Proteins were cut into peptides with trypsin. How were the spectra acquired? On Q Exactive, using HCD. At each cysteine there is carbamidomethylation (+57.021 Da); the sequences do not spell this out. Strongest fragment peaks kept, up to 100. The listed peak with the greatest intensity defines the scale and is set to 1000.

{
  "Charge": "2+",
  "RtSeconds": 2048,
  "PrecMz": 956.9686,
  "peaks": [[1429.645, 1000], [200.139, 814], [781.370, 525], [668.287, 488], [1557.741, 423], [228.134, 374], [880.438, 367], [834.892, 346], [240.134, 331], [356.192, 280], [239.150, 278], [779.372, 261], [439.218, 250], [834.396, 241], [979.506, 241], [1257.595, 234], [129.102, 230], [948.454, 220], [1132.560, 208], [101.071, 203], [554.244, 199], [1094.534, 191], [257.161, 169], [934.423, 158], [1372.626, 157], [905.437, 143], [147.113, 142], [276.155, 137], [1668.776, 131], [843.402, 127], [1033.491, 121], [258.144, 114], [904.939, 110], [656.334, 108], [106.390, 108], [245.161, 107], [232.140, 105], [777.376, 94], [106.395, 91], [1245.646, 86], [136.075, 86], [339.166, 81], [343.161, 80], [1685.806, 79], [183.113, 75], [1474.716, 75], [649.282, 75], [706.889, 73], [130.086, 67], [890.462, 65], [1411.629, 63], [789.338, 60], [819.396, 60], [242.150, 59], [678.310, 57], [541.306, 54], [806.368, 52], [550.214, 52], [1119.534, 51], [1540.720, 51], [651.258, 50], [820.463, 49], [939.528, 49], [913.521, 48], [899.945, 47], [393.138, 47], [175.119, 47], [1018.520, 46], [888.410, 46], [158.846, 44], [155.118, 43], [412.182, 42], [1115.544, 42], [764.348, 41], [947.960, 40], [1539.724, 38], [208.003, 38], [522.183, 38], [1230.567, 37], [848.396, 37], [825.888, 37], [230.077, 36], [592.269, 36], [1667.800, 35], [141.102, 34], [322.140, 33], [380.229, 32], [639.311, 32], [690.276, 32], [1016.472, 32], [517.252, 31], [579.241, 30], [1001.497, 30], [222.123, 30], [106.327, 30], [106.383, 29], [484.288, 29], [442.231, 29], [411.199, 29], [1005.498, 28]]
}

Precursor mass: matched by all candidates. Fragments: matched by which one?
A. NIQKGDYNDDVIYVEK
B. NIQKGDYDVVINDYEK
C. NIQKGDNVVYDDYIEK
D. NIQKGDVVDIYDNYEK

Selected: B, NIQKGDYDVVINDYEK. Matched b and y ions stand at 17 for A, 29 for B, 16 for C and 20 for D.

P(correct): 99%
Identified fragments:
101.071 immonium Q
129.102 y1-H2O+
130.086 y1-NH3+
136.075 immonium Y
147.113 y1+
200.139 a2+
228.134 b2+
230.077 internal ND
242.150 internal IQ
257.161 internal QK
258.144 y2-H2O+
276.155 y2+
339.166 b3-NH3+
343.161 internal IND
356.192 b3+
393.138 internal NDY
439.218 y3+
442.231 internal VIND
484.288 b4+
517.252 b9++
522.183 internal NDYE
541.306 b5+
554.244 y4+
639.311 b6-NH3+
651.258 y5-NH3+
656.334 b6+
668.287 y5+
764.348 y6-NH3+
779.372 y13++
781.370 y6+
819.396 b7+
834.396 y14-H2O++
834.892 y14-NH3++
843.402 y14++
880.438 y7+
899.945 y15++
934.423 b8+
947.960 prec-H2O++
948.454 prec-NH3++
979.506 y8+
1005.498 a9+
1016.472 b9-NH3+
1033.491 b9+
1094.534 y9+
1115.544 b10-NH3+
1132.560 b10+
1245.646 b11+
1257.595 y10+
1372.626 y11+
1411.629 y12-H2O+
1429.645 y12+
1474.716 b13+
1539.724 y13-H2O+
1540.720 y13-NH3+
1557.741 y13+
1667.800 y14-H2O+
1668.776 y14-NH3+
1685.806 y14+